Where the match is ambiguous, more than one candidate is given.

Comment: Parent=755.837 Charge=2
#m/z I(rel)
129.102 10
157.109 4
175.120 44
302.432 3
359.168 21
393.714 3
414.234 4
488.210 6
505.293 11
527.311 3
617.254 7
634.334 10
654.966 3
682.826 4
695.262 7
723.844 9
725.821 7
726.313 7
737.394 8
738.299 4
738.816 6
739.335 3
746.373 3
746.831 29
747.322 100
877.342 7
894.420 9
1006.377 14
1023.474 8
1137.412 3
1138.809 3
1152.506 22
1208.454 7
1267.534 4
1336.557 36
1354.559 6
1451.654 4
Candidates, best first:
* RSDEEMEEMAKR	0.99
Formula: C58H99N19O24S2
Bonds covered: 10 of 11
Source protein: ABC transporter ATP-binding protein (MMP1168, Q6LY25)
Taxon: Methanococcus maripaludis
Observed mass: 1509.659 Da
Peak annotations: 747.322 = precursor-NH3^2+; 175.120 = y1; 1336.557 = b11; 746.831 = precursor-H2O^2+; 1152.506 = y9; 359.168 = b3; 1006.377 = b8; 505.293 = y4; 634.334 = y5; 894.420 = y7; 1023.474 = y8; 877.342 = b7; 1208.454 = b10; 617.254 = b5; 1354.559 = y11; 488.210 = b4; 1267.534 = y10; 157.109 = y1-H2O; 1137.412 = b9

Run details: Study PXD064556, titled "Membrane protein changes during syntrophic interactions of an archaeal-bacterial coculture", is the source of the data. Species in the dataset: Nitratidesulfovibrio vulgaris str. Hildenborough and Methanococcus maripaludis S2. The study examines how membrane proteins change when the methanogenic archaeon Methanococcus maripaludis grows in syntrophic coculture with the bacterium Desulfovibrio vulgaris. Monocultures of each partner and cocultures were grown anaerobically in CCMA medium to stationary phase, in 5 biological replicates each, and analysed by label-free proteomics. Stationary-phase cells pelleted, washed, sonicated in Tris; 100 µg protein reduced, alkylated and trypsin-digested by protein aggregation capture; peptides analysed by EASY nanoLC1000 with Orbitrap Exploris 480 MS/MS, label-free. Conditions of this sample: treatment: monoculture; material: whole cells; medium: CCMA medium, anaerobic, 37 °C; time: stationary phase. Proteolysis was carried out with trypsin. The instrument in this experiment was Orbitrap Exploris 480; ions were fragmented by HCD.